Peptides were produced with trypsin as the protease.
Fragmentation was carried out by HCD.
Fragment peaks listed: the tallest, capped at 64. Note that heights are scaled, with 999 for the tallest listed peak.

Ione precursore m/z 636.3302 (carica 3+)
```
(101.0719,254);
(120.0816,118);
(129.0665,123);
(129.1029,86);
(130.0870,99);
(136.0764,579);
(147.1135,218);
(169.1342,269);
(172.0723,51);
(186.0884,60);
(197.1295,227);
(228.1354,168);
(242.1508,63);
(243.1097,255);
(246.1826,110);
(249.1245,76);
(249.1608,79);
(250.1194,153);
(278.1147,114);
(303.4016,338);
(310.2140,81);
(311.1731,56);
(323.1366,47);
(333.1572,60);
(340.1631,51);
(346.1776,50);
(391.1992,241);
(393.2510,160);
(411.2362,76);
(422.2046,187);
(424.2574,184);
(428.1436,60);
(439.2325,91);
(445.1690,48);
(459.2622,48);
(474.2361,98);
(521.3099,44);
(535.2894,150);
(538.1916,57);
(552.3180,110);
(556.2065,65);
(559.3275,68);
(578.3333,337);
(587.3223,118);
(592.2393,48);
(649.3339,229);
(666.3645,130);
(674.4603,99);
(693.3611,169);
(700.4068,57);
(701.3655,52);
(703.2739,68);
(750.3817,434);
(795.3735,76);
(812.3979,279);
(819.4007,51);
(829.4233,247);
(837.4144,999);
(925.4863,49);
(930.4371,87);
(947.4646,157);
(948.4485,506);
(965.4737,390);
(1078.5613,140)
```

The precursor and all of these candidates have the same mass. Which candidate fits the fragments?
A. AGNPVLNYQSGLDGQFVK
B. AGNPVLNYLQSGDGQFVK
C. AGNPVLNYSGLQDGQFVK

Choose B, AGNPVLNYLQSGDGQFVK. Matched b and y ion counts: 15 for A, 18 for B and 15 for C.

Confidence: 99%
Peaks accounted for:
| m/z | ion |
|---|---|
| 101.07 | a2 |
| 120.08 | immonium F |
| 129.07 | b2 |
| 129.10 | y1-H2O |
| 130.09 | y1-NH3 |
| 136.08 | immonium Y |
| 147.11 | y1 |
| 172.07 | int(GN) |
| 186.09 | int(GQ) |
| 197.13 | y3++ |
| 228.14 | int(LN) |
| 242.15 | int(LQ) |
| 243.11 | b3 |
| 246.18 | y2 |
| 250.12 | int(NY-CO) |
| 278.11 | int(NY) |
| 310.21 | int(PVL) |
| 311.17 | int(NPV) |
| 323.14 | b4-NH3 |
| 333.16 | int(GQF) |
| 340.16 | b4 |
| 391.20 | int(LNY) |
| 393.25 | y3 |
| 411.24 | a5 |
| 422.20 | b5-NH3 |
| 424.26 | int(NPVL) |
| 439.23 | b5 |
| 474.24 | y9-H2O++ |
| 521.31 | y4 |
| 535.29 | b6-NH3 |
| 552.32 | b6 |
| 578.33 | y5 |
| 587.32 | int(PVLNY) |
| 649.33 | b7-NH3 |
| 666.36 | b7 |
| 693.36 | y6 |
| 700.41 | int(PVLNYL) |
| 750.38 | y7 |
| 812.40 | b8-NH3 |
| 819.40 | y8-H2O |
| 829.42 | b8 |
| 837.41 | y8 |
| 925.49 | b9-NH3 |
| 947.46 | y9-H2O |
| 948.45 | y9-NH3 |
| 965.47 | y9 |
| 1078.56 | y10 |